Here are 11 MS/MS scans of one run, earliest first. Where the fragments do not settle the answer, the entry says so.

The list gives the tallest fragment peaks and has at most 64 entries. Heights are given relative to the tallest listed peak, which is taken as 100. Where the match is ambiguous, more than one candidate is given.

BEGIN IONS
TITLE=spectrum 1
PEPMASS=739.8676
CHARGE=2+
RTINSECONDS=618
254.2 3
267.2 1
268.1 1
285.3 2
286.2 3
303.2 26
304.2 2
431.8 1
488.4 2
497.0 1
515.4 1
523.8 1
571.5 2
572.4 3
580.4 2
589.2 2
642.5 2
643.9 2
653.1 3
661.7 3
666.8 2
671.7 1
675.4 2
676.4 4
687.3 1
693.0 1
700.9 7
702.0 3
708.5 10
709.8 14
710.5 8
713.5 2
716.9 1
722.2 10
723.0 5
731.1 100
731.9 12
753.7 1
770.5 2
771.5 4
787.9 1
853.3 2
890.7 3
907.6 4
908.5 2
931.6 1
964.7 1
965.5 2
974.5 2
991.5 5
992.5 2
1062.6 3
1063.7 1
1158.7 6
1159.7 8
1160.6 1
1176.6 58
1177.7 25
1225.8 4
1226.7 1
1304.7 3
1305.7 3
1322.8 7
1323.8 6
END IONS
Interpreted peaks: 731.1: p-H2O++ | 1176.6: b11 | 303.2: y2 | 1177.7: b11 isotope | 1159.7: b11-NH3 | 1322.8: y12 | 1323.8: y12 isotope | 1158.7: b11-H2O | 991.5: y9 | 907.6: b8 | 1304.7: b12 | 254.2: b2 | 1062.6: y10 | 286.2: y2-NH3 | 572.4: y5 | 488.4: b4 | 285.3: y2-H2O | 992.5: y9 isotope | 770.5: b7 | 908.5: b8 isotope | 642.5: b6 | 1063.7: y10 isotope | 515.4: y4 | 1160.6: b11-NH3 isotope
Candidate sequences: {"RPYAPGQHGPN(deam)QR": "near certain"}
Elemental formula: C63H95N23O19 | Precursor error: +2.2 ppm | Backbone bonds with an ion: 10 of 12 | Source protein: Small ribosomal subunit protein uS4 (rpsD, A6QHQ3) | Measured neutral mass: 1477.721 Da

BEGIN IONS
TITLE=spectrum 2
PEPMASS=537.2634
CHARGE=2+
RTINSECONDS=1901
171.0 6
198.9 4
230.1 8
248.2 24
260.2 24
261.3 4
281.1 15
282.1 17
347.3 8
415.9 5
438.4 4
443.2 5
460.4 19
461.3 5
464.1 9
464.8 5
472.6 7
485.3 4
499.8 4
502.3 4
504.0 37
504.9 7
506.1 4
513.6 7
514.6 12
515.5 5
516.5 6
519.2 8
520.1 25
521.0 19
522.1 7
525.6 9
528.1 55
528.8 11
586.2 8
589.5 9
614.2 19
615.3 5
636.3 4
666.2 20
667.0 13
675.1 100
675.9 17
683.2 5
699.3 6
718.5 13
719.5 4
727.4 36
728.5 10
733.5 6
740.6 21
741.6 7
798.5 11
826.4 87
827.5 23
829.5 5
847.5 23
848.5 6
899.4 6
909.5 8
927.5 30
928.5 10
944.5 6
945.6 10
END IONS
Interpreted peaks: 826.4: b7 | 528.1: p-H2O++ | 727.4: b6 | 927.5: b8 | 248.2: y2 | 827.5: b7 isotope | 460.4: y4 | 614.2: b5 | 718.5: y6 | 928.5: b8 isotope | 728.5: b6 isotope | 589.5: y5 | 347.3: y3 | 899.4: a8 | 699.3: a6 | 461.3: y4 isotope | 829.5: y7 | 615.3: b5 isotope | 485.3: b4 | 719.5: y6 isotope
Candidate sequences: {"M(ox)PE(-h2o)EELVTK": "likely", "M(ox)PEE(-h2o)ELVTK": "long shot"}
Localization is not certain.
Measured neutral mass: 1072.512 Da

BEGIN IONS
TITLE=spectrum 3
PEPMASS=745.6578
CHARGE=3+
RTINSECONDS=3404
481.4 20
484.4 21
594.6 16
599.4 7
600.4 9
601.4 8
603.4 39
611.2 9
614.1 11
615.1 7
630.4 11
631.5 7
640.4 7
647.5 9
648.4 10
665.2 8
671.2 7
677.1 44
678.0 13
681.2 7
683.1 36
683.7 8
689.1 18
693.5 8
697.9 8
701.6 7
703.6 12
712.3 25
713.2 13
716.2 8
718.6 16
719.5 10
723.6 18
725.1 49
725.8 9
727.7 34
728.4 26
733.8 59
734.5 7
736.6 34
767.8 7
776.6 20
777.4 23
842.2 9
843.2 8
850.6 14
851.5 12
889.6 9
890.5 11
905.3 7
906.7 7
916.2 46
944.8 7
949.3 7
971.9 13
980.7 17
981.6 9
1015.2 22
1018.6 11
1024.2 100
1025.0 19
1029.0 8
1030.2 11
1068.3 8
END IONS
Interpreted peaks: 1024.2: y16++ | 916.2: y14++ | 603.4: y10++ | 683.1: y16+++ or b6 | 712.3: y11++ or y17+++ | 484.4: y4 | 776.6: y6 | 481.4: y8++ | 980.7: y15++ | 850.6: y13++ | 630.4: y5-NH3 | 647.5: y5 | 665.2: b6-H2O
Candidate sequences: {"TSSEMM(ox)EW(diox)EDGKEYPVIR": "toss-up", "TSSEM(ox)MEW(diox)EDGKEYPVIR": "long shot"}
Localization is not certain.
Source protein: Large ribosomal subunit protein bL31B (rpmE2, A6QIW4) | Measured neutral mass: 2233.952 Da

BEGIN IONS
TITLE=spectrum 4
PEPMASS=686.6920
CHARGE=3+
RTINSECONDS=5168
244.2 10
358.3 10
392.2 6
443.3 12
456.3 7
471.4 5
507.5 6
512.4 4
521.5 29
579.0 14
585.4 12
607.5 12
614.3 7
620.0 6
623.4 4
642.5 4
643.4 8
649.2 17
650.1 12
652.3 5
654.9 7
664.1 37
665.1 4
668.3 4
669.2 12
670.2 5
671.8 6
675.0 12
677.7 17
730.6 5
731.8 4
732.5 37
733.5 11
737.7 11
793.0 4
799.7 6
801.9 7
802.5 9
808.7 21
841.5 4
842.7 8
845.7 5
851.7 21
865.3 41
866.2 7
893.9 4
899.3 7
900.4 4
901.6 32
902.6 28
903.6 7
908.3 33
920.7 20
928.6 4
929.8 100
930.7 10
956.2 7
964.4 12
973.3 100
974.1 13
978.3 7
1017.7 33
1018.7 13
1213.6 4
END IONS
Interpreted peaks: 973.3: y17++ | 865.3: y15++ | 732.5: b13++ | 664.1: b12++ | 908.3: y16++ | 808.7: y14++ | 649.2: y17+++ | 443.3: b4 | 668.3: b6-NH3
Candidate sequences: {"LESLNQEEAISLHVPGH(cam)K": "long shot", "LESLNQEEAISLH(cam)VPGHK": "long shot"}
Localization is not certain.
Measured neutral mass: 2057.054 Da

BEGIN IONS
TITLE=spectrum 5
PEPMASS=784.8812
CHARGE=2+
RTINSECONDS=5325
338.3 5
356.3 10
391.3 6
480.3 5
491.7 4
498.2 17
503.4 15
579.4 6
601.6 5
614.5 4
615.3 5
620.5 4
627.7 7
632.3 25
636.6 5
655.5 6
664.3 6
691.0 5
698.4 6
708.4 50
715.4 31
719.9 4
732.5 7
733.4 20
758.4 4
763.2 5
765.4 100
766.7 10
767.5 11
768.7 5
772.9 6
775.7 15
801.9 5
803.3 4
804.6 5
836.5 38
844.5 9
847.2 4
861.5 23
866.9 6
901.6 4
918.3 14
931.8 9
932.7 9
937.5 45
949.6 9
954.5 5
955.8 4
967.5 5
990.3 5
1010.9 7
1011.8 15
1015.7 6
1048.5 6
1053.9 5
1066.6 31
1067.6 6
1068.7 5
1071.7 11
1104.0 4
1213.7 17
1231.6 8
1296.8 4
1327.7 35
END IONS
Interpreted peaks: 765.4: y6 | 708.4: y5 | 937.5: y8 | 836.5: y7 | 1327.7: y11 | 715.4: b6-H2O | 1066.6: y9 | 632.3: b5 | 861.5: b8 | 733.4: b6 | 1213.7: y10 | 498.2: y3 | 503.4: b4 | 1071.7: b10 | 356.3: b3 | 844.5: b8-NH3 | 1231.6: b11 | 1067.6: y9 isotope | 1048.5: y9-H2O | 804.6: b7 | 615.3: b5-NH3 | 480.3: y3-H2O
Candidate sequences: {"(cam)-IANFETAGPLC(cam)YR": "likely"}
Measured neutral mass: 1567.748 Da

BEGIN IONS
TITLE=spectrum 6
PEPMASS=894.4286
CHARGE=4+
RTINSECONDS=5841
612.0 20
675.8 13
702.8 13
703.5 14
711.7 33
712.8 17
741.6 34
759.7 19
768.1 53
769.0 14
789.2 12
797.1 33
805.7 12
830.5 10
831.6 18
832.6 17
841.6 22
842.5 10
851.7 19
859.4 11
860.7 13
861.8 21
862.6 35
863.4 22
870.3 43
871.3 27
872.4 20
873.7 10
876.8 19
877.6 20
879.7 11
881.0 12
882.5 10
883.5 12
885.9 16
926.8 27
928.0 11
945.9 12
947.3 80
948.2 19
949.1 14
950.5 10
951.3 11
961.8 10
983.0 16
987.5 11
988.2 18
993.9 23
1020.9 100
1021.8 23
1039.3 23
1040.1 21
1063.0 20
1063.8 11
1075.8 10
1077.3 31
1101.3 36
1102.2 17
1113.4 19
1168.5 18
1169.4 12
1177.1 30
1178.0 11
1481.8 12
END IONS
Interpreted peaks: 1020.9: y18++ | 768.1: b13++ | 870.3: b15++ | 1101.3: y29+++ | 862.6: y15++ | 741.6: y13++ | 711.7: b12++ | 1077.3: y19++ | 1177.1: y21++ | 926.8: b16++ | 841.6: b14++ | 612.0: b10++ | 1113.4: y20++ | 831.6: y7 | 983.0: b17++ | 1481.8: y13
Candidate sequences: {"C(cam)LDAHQRPEDQALFGIIQ(deam)GGEYEDLREQSAK": "toss-up", "C(cam)LDAHQRPEDQALFGIIQGGEYEDLREQSAK isolated at M+1": "long shot", "C(cam)LDAHQRPEDQALFGIIQGGEYEDLREQ(deam)SAK": "long shot"}
Measured neutral mass: 3573.685 Da

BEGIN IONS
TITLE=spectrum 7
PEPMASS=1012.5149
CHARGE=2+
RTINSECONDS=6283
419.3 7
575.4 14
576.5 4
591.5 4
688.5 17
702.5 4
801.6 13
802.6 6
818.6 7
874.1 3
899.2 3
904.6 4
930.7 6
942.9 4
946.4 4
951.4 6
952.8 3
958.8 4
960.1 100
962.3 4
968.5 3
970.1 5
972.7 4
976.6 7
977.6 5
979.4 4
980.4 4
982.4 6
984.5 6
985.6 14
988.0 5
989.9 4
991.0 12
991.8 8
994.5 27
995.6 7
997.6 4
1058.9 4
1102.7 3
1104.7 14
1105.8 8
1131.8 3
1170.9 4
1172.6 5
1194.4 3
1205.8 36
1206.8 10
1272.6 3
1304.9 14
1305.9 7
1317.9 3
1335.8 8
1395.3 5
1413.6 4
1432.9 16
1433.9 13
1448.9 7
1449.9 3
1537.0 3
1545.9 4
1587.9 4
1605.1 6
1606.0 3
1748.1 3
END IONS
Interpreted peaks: 1205.8: y11 | 688.5: y6 | 1432.9: y13 | 1104.7: y10 | 1304.9: y12 | 575.4: y5 | 1433.9: y13 isotope | 801.6: y7 | 1206.8: y11 isotope | 1335.8: b12 | 1105.8: y10 isotope | 818.6: b7 | 1448.9: b13 | 419.3: y3 | 1305.9: y12 isotope | 802.6: y7 isotope | 1605.1: b15 | 1587.9: b15-NH3 | 591.5: b5 | 1545.9: y14 | 576.5: y5 isotope | 702.5: b6-NH3 | 1449.9: b13 isotope | 874.1: y16++ | 1606.0: b15 isotope | 1317.9: b12-H2O
Candidate sequences: {"YISNIQVTSSEILGVEDR isolated at M+1": "likely", "YISNIQ(deam)VTSSEILGVEDR": "long shot"}
Either deamidation, or the instrument picked a heavier isotope.
Source protein: Glucose-6-phosphate 1-dehydrogenase (zwf, A0A0H3KGM7) | Measured neutral mass: 2023.015 Da (M+1 peak)

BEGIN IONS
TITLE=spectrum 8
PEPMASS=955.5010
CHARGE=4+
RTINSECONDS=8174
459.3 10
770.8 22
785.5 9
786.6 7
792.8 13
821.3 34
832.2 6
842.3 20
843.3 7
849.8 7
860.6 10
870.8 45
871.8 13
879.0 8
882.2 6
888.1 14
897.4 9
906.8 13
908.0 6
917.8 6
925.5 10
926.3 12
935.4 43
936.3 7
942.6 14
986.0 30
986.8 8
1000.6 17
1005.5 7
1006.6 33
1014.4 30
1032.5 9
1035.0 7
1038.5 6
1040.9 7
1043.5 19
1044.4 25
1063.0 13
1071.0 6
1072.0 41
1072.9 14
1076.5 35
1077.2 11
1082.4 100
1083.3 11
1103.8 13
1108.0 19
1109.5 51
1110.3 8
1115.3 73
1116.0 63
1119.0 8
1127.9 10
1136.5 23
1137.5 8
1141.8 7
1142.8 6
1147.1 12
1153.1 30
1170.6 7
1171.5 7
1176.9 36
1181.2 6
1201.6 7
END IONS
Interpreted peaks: no assignments
Candidate sequences: none found
Measured neutral mass: 3817.975 Da

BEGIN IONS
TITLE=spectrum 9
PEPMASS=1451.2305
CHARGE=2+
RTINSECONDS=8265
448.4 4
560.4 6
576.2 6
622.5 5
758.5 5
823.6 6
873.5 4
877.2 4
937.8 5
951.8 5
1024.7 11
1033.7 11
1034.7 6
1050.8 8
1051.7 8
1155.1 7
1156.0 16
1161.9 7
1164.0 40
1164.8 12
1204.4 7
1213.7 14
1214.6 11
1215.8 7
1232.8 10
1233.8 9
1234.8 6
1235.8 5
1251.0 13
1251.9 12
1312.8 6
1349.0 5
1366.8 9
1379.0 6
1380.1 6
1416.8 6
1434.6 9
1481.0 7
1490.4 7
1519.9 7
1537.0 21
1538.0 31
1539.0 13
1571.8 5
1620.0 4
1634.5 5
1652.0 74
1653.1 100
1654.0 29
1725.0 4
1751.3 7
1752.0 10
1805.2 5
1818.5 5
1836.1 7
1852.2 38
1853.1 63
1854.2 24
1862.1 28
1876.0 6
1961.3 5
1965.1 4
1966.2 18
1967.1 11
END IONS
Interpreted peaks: 1652.0: y15 | 1853.1: b17 | 1164.0: y21++ | 1852.2: y17 | 1538.0: y14 | 1854.2: b17 isotope | 1966.2: b18 | 1251.0: b11 | 1539.0: y14 isotope | 1251.9: b11 isotope | 1164.8: y10 | 1967.1: b18 isotope | 1033.7: b9-NH3 | 1024.7: y19-H2O++ | 1232.8: b11-H2O | 1050.8: b9 | 1751.3: y16 | 1481.0: y13 | 1204.4: y22-H2O++ | 1836.1: b17-NH3 | 1519.9: y14-H2O | 823.6: y7 | 1034.7: b9-NH3 isotope | 937.8: b8 | 622.5: y5 | 1965.1: y18
Candidate sequences: {"ANYQVPYTITVNGTSQN(deam)ILSNLTFNK": "likely", "ANYQVPYTITVN(deam)GTSQNILSNLTFNK": "long shot"}
Localization is not certain.
Source protein: 65 kDa membrane protein (NWMN_1872, A6QIG2) | Measured neutral mass: 2900.446 Da

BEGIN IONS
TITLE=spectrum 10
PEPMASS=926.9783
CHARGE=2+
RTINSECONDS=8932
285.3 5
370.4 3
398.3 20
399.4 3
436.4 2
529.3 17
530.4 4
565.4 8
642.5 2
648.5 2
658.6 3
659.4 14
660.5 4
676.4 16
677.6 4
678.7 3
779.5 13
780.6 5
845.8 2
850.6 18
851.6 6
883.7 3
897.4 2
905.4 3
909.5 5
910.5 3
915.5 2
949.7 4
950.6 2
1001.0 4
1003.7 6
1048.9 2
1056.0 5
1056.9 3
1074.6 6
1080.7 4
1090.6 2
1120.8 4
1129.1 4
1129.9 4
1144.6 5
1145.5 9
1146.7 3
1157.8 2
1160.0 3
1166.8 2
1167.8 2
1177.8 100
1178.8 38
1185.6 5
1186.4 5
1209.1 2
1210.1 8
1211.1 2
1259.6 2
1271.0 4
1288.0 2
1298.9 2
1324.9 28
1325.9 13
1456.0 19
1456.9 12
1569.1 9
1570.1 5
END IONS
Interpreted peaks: 1177.8: y10 | 1178.8: y10 isotope | 1324.9: y11 | 398.3: b3 | 1456.0: y12 | 850.6: y7 | 529.3: b4 | 676.4: b5 | 659.4: b5-NH3 | 1325.9: y11 isotope | 779.5: y6 | 1456.9: y12 isotope | 1569.1: y13 | 565.4: y4 | 1003.7: b8 | 1074.6: b9 | 851.6: y7 isotope | 285.3: b2 | 780.6: y6 isotope | 1570.1: y13 isotope | 949.7: y8 | 1080.7: y9 | 677.6: b5 isotope | 530.4: b4 isotope | 370.4: a3 | 658.6: b5-H2O | 399.4: b3 isotope | 1157.8: b10-H2O | 648.5: a5 | 950.6: y8 isotope
Candidate sequences: {"(cam)-LNIMFPMVATINEFR": "likely"}
Measured neutral mass: 1851.942 Da

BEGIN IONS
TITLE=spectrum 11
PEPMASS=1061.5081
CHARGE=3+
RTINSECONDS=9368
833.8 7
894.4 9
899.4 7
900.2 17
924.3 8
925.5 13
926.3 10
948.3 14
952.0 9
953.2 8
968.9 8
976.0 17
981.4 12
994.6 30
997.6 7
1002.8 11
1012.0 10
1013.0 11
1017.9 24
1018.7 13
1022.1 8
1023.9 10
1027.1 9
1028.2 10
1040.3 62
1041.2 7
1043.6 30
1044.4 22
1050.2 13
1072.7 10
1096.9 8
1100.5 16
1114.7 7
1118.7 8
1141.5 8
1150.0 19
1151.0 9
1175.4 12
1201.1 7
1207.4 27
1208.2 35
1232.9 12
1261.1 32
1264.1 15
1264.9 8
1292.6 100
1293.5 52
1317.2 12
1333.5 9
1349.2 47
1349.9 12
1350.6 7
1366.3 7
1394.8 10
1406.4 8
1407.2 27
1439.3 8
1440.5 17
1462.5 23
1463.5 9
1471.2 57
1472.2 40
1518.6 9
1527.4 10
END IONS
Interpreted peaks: 1292.6: y22++ | 1471.2: y25++ | 1349.2: y23++ | 1043.6: y17++ | 994.6: y16++ | 1150.0: y19++ | 976.0: b17++ | 1100.5: y18++ or y9-NH3 | 1264.1: y21++ | 981.4: y25+++ | 1518.6: b14 or b26++ | 833.8: b15++
Candidate sequences: {"IQEDIGLDVLVHGEFERN(deam)DM(ox)VEFFGEK": "likely"}
Measured neutral mass: 3181.502 Da

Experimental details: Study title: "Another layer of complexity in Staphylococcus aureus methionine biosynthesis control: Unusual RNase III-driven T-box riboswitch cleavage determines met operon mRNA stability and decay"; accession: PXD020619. In terms of species, the sample is from Staphylococcus aureus subsp. aureus str. Newman. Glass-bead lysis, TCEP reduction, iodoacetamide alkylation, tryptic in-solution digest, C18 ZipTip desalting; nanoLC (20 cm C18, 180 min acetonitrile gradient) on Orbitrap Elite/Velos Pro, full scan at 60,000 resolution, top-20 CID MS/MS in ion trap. Proteolysis was carried out with trypsin. The data were collected using CID fragmentation. Low-resolution MS/MS; allow 0.5 m/z on fragment masses.